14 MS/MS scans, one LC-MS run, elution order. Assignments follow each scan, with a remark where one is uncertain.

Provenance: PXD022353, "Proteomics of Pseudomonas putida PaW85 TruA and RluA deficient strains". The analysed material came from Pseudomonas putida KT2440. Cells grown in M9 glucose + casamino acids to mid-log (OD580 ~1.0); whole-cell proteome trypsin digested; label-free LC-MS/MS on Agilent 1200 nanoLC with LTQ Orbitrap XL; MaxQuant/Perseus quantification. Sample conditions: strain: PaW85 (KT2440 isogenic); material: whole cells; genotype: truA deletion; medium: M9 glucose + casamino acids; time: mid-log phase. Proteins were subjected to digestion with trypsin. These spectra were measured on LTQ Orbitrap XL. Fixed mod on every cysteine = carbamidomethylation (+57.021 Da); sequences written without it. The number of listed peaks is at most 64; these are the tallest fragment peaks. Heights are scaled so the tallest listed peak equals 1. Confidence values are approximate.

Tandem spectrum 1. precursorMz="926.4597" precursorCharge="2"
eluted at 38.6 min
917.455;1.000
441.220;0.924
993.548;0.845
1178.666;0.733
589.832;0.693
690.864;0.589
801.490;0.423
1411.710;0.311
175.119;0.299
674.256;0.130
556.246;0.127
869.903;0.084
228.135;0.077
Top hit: LNEDSN[Deamidated]GKPLKVDHER, 0.90
PTMs: deamidation on N6; Precursor mass error: -4.0 ppm; Backbone bonds with an ion: 7 of 15; Residues whose order the peaks leave open: L1-N2, E3-D4, S5-N6, G7-K8, P9-V12, H14-E15
What each peak is:
| m/z | ion |
|---|---|
| 917.455 | precursor-H2O²⁺ |
| 441.220 | y3 |
| 993.548 | y8 |
| 1178.666 | y10 |
| 589.832 | y10²⁺ |
| 690.864 | y12²⁺ |
| 1411.710 | b13 |
| 175.119 | y1 |
| 674.256 | b6 |
| 556.246 | y4 |
| 228.135 | b2 |

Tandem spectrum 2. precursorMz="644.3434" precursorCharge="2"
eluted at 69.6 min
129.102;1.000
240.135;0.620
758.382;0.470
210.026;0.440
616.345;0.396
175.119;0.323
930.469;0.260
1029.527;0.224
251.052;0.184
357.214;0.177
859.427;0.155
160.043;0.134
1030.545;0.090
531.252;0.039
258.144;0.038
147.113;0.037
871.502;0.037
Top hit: EKVATPEWQAK picked at isotope +1, 0.99
PTMs: none; Backbone bonds with an ion: 5 of 10; Residues whose order the peaks leave open: E1-K2, P6-A10
What each peak is:
| m/z | ion |
|---|---|
| 129.102 | y1-H2O |
| 240.135 | b2-H2O |
| 758.382 | y6 |
| 930.469 | y8 |
| 1029.527 | y9 |
| 357.214 | b3 |
| 859.427 | y7 |
| 258.144 | b2 |
| 147.113 | y1 |

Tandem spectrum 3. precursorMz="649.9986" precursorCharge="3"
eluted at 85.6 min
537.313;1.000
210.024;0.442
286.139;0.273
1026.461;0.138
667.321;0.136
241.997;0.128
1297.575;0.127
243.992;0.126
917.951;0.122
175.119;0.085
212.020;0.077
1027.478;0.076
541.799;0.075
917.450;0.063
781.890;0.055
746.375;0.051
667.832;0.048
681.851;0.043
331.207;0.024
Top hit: IGDVAEVHRGFNDPPAPR picked at isotope +1, 0.90
PTMs: none; Backbone bonds with an ion: 7 of 17; Residues whose order the peaks leave open: G2-D3, V7-D13, P14-P17
What each peak is:
| m/z | ion |
|---|---|
| 537.313 | y5 |
| 286.139 | b3 |
| 917.951 | y17²⁺ 13C |
| 175.119 | y1 |
| 917.450 | y17²⁺ |
| 781.890 | y14²⁺ |
| 746.375 | y13²⁺ |
| 681.851 | y12²⁺ |

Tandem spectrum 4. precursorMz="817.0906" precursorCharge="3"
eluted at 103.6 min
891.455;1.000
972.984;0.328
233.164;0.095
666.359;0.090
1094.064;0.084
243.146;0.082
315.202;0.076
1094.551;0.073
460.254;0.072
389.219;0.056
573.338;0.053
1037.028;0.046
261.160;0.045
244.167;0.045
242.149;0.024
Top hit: LFNKYPGIQRGDSHLTYGQPR picked at isotope +2, 0.30 or LFNKYPAINRGDSHLTYGQPR picked at isotope +2, 0.30
More than one peptide fits the precursor and some of the fragments.
What each peak is (top candidate):
| m/z | ion |
|---|---|
| 891.455 | y16²⁺ |
| 972.984 | y17²⁺ |
| 233.164 | a2 |
| 666.359 | b5 |
| 1094.064 | y19²⁺ |
| 243.146 | b2-H2O |
| 389.219 | int KYP |
| 1037.028 | y18²⁺ |
| 261.160 | b2 |
| 242.149 | int IQ |

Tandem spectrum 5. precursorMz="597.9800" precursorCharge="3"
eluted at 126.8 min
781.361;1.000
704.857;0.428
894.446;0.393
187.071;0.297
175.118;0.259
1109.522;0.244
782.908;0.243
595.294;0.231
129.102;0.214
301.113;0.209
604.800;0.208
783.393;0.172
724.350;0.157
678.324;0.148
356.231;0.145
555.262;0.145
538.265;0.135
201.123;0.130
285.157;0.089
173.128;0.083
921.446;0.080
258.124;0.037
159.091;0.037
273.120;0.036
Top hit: GGLGVSIVSTN[Deamidated]KGVMTDR, 0.90
PTMs: deamidation on N11; Precursor mass error: -0.8 ppm; Backbone bonds with an ion: 8 of 17; Residues whose order the peaks leave open: G1-L3, S6-I7, S9-T10, N11-K12, G13-D17
What each peak is:
| m/z | ion |
|---|---|
| 704.857 | y13²⁺ |
| 175.118 | y1 |
| 1109.522 | y10 |
| 782.908 | y15²⁺ |
| 604.800 | y11²⁺ |
| 678.324 | y6 |
| 555.262 | y10²⁺ |
| 285.157 | b4 |
| 921.446 | y8 |
| 273.120 | y2-NH3 |

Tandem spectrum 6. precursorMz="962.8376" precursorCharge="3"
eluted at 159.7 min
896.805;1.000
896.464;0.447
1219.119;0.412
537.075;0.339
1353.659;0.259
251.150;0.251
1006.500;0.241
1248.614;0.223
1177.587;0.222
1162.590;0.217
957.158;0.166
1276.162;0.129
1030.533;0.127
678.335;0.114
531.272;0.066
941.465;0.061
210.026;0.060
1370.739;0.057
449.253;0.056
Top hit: TPHLLAIQSHVVFGHAGNSAAVFPMQR picked at isotope +1, 0.90
PTMs: none; Backbone bonds with an ion: 7 of 26; Residues whose order the peaks leave open: T1-L4, A6-H15, G17-N18, S19-V22, P24-R27
What each peak is:
| m/z | ion |
|---|---|
| 1219.119 | y23²⁺ |
| 1006.500 | y9 |
| 1248.614 | y12 |
| 1177.587 | y11 |
| 1162.590 | y22²⁺ |
| 678.335 | y5 |
| 531.272 | y4 |
| 449.253 | b4 |

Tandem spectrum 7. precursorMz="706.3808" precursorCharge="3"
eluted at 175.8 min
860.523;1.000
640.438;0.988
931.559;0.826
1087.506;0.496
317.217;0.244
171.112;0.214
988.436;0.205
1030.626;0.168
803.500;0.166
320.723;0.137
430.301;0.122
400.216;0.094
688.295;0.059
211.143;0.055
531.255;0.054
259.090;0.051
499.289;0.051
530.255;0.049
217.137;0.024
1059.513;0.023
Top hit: GIEEQMKN[Deamidated]GVVAGYPLIGLK, 0.45 or GIEEQMKN[Deamidated]GVVAGYPLLGLK, 0.45
The sequence fits with Ile and with Leu.
What each peak is (top candidate):
| m/z | ion |
|---|---|
| 860.523 | y8 |
| 640.438 | y6 |
| 931.559 | y9 |
| 1087.506 | b10 |
| 317.217 | y3 |
| 171.112 | b2 |
| 988.436 | b9 |
| 1030.626 | y10 |
| 803.500 | y7 |
| 320.723 | y6²⁺ |
| 430.301 | y4 |
| 400.216 | int KN[Deamidated]GV |
| 688.295 | b6 |
| 211.143 | int PL |
| 259.090 | int EE |
| 1059.513 | a10 |

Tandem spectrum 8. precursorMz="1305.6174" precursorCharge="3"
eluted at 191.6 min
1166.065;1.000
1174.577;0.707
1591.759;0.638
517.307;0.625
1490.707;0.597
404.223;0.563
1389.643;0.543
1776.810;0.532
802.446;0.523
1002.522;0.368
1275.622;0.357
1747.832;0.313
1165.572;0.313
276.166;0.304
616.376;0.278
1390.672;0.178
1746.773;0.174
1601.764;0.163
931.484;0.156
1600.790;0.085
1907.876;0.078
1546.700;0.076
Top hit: FSQYLLDSDKGYETVMQMGQTTNTGDAEGEVLQTR picked at isotope +2, 0.85
PTMs: none; Backbone bonds with an ion: 15 of 34; Residues whose order the peaks leave open: F1-E13, T14-Q17, G19-Q20, G25-D26, G29-E30, T34-R35
What each peak is:
| m/z | ion |
|---|---|
| 1174.577 | y11 |
| 1591.759 | y15 |
| 517.307 | y4 |
| 1490.707 | y14 |
| 404.223 | y3 |
| 1389.643 | y13 |
| 1776.810 | y17 |
| 802.446 | y7 |
| 1002.522 | y9 |
| 1275.622 | y12 |
| 276.166 | y2 |
| 616.376 | y5 |
| 1746.773 | b32-NH3²⁺ |
| 931.484 | y8 |
| 1907.876 | y18 |
| 1546.700 | b13 |

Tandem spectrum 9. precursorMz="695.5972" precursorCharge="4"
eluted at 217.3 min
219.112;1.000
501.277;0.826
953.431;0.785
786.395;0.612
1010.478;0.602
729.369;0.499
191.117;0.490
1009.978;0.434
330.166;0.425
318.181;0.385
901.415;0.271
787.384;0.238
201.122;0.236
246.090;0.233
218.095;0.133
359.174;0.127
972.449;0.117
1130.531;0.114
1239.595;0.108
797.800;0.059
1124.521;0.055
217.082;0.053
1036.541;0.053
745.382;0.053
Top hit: FAVLTDILGDEDHLGDMDFKVAGTAK picked at isotope +1, 0.60
What each peak is:
| m/z | ion |
|---|---|
| 219.112 | b2 |
| 953.431 | y18²⁺ |
| 1010.478 | y19²⁺ 13C |
| 191.117 | a2 |
| 1009.978 | y19²⁺ |
| 330.166 | int LTD |
| 318.181 | b3 |
| 201.122 | y2-NH3 |
| 1239.595 | y12 |
| 217.082 | int TD |
| 745.382 | y14²⁺ |

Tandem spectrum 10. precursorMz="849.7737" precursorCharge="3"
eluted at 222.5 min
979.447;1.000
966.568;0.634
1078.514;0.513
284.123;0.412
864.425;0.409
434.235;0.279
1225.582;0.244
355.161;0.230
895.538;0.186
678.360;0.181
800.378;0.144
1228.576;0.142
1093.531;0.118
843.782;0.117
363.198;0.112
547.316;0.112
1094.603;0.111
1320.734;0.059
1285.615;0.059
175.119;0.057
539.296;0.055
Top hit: GVRLELLNAPADAFVDGEMIASTR picked at isotope +2, 0.90
PTMs: none; Backbone bonds with an ion: 11 of 23; Residues whose order the peaks leave open: G1-N8, P10-A13, G17-E18, S22-T23
What each peak is:
| m/z | ion |
|---|---|
| 979.447 | y9 |
| 966.568 | b9 |
| 1078.514 | y10 |
| 284.123 | int PAD |
| 864.425 | y8 |
| 434.235 | y4 |
| 1225.582 | y11 |
| 355.161 | int APAD |
| 895.538 | b8 |
| 678.360 | y6 |
| 363.198 | y3 |
| 547.316 | y5 |
| 1320.734 | b13 |
| 175.119 | y1 |

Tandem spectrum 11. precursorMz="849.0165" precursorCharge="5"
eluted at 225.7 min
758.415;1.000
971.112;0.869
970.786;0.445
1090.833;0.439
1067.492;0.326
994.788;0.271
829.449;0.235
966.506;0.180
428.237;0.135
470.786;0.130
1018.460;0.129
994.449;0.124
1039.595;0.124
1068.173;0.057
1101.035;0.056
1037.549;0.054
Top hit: KPLFGTNPIAFAAPCAEHDPIVFDMATSAMAHGDVQIAAR picked at isotope +3, 0.90
PTMs: only the fixed ones; Backbone bonds with an ion: 10 of 39; Residues whose order the peaks leave open: K1-N7, F11-A12, P14-D19, P20-M30, G33-R40
What each peak is:
| m/z | ion |
|---|---|
| 758.415 | b7 |
| 971.112 | y27³⁺ 13C |
| 970.786 | y27³⁺ |
| 1090.833 | y31³⁺ |
| 994.788 | y28³⁺ 13C |
| 829.449 | y8 |
| 966.506 | y9 |
| 428.237 | b8²⁺ |
| 994.449 | y28³⁺ |
| 1039.595 | b10 |
| 1101.035 | y21²⁺ |
| 1037.549 | y10 |

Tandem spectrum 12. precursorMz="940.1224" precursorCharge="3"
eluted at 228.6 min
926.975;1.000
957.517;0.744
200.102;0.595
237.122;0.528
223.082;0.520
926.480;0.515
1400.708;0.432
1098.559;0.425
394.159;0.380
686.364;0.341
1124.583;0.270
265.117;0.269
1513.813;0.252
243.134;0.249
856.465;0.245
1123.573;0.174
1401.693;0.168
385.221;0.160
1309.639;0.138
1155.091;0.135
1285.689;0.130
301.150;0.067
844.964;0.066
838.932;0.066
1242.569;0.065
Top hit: AQTSSAANWQQMIDTNITGLAMVTHK picked at isotope +1, 0.70 or AQTSSAAN[Deamidated]WQQMIDTNITGLAMVTHK, 0.15
The 1 Da shift has two readings: isotope or deamidation.
What each peak is (top candidate):
| m/z | ion |
|---|---|
| 957.517 | y9 |
| 200.102 | b2 |
| 1400.708 | y13 |
| 686.364 | y6 |
| 1513.813 | y14 |
| 856.465 | y8 |
| 385.221 | y3 |
| 1309.639 | y24²⁺ |
| 1285.689 | y12 |
| 301.150 | b3 |

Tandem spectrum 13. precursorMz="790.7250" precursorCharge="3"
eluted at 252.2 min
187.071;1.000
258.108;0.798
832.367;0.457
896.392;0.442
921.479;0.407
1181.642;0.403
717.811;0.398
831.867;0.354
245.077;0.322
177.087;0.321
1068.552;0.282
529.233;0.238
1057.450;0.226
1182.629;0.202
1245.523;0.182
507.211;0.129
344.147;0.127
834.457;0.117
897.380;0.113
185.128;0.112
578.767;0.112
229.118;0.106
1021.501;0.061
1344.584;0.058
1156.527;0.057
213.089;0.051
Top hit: DAAASIDGEMQVLFSPMFSKPK picked at isotope +1, 0.90
PTMs: none; Backbone bonds with an ion: 6 of 21; Residues whose order the peaks leave open: D1-A2, A4-V12, P16-K22
What each peak is:
| m/z | ion |
|---|---|
| 187.071 | b2 |
| 258.108 | b3 |
| 921.479 | y8 |
| 1181.642 | y10 |
| 1068.552 | y9 |
| 834.457 | y7 |
| 229.118 | int ID |

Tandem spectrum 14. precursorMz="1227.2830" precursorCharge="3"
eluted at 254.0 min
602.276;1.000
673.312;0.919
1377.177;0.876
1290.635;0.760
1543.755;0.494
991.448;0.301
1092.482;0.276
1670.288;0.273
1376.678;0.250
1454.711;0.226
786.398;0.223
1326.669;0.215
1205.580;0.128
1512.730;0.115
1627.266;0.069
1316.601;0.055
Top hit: ILISNDDGVTAPGIAALHAALADYAECAVIAPDQDK picked at isotope +1, 0.30 or ILISNDDGVTAPGLAALHAALADYAECAVIAPDQDK picked at isotope +1, 0.30
The sequence fits with Ile and with Leu.
What each peak is (top candidate):
| m/z | ion |
|---|---|
| 602.276 | y5 |
| 673.312 | y6 |
| 1377.177 | y27²⁺ 13C |
| 1290.635 | y25²⁺ |
| 1670.288 | y33²⁺ |
| 1376.678 | y27²⁺ |
| 1454.711 | y29²⁺ |
| 786.398 | y7 |
| 1316.601 | y12 |